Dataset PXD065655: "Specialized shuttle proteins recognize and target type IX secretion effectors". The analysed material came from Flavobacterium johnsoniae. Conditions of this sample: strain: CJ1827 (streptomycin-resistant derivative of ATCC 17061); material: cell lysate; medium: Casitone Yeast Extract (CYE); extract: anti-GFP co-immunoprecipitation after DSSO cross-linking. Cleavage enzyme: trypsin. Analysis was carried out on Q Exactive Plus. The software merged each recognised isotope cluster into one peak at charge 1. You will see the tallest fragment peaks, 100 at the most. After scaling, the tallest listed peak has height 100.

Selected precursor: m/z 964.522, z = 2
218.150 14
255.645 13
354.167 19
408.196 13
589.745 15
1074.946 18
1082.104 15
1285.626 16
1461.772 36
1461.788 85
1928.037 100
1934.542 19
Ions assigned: 218.15 is y2+, 354.17 is b3+, 1461.79 is y13+, 1928.04 is prec+
Assignment: [-17.0265]-QLELPYGQDKLISELAK
Confidence in the match: 60%
Not ruled out: none found